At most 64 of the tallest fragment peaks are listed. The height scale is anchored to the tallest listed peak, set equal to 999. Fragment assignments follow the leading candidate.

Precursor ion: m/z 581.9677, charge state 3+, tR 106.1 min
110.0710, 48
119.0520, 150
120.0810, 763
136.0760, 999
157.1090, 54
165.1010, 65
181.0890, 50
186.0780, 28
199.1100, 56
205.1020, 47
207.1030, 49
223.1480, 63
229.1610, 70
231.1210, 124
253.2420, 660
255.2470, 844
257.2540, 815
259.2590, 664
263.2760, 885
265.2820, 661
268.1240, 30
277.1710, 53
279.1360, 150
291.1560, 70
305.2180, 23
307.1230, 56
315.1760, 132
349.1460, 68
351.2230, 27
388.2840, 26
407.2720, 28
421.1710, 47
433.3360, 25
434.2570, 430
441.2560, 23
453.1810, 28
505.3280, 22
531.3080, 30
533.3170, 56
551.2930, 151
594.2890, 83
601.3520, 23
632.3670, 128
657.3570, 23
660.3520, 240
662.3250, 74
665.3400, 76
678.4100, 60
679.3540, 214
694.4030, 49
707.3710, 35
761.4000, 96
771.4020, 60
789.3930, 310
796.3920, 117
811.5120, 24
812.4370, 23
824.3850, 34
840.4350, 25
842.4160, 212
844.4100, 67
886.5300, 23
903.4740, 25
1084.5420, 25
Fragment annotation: y4 (551.29) | y5 +Q (679.35) | y6 +Y (842.42) | y8 +EL (1084.54) | b1 +[TMTpro]-E (434.26) | b2 +P (531.31) | b3 +E (660.35) | b4 +E (789.39) | y1-H2O (157.11) | y5-NH3 (662.33) | a4 (761.40) | imm(F) (120.08) | imm(Y) (136.08)
Assignment: [TMTpro]-EPEELYQTFQR
Certainty: 99%
Other possibilities: none in contention
Modifications: a TMTpro tag on the N-terminus | Molecular formula: C72[13C]7H119N17[15N]2O25 | Calculated monoisotopic mass: 1742.8800 Da | Cleavages seen: 7 of 10 | Stretches of unproven order: T8-R11

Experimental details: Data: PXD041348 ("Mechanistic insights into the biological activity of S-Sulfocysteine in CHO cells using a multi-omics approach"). Organism(s): Cricetulus griseus. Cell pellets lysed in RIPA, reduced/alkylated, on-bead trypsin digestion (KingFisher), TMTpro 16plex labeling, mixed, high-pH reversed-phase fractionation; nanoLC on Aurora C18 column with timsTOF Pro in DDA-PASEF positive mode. Recorded for this sample: run type: fraction series; strain: CHO-K1 GS; material: cells; extract: tryptic peptides, high pH reversed-phase fraction; fraction: fraction 2. Digest: trypsin. Source instrument: timsTOF Pro.